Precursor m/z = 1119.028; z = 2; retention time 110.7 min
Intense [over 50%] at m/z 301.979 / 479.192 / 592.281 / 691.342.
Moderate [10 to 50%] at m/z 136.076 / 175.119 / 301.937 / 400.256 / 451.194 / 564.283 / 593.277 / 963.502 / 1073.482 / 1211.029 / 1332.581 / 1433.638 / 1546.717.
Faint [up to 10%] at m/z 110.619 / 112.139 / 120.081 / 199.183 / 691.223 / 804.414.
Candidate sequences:
- (pyro)-QFGYIVLTTSAGIM(ox)DHEEAR: 0.90
PTMs: cyclisation to pyroglutamate on the N-terminus and oxidation on M14 | Elemental formula: C98H149N25O33S | Theoretical neutral mass: 2236.0470 Da | Explained intensity: 69% | Bonds covered: 7 of 19 | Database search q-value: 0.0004 | Measured neutral mass: 2236.041 Da | Order not shown by the fragments: Q1-Y4, T9-A11, G12-A19
Identified fragments: 592.281 b_5, 691.342 b_6, 479.192 b_4, 136.076 Imm-Y, 564.283 a_5, 1332.581 y_12, 1546.717 y_14, 175.119 y_1, 1433.638 y_13, 451.194 a_4, 1073.482 y_9, 120.081 Imm-F, 804.414 b_7

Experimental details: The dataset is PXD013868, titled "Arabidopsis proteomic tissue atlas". Organism: Arabidopsis thaliana. The sample: strain: Columbia-0; genotype: wild type. Digested with trypsin. Spectra from Q Exactive HF, fragmentation method HCD.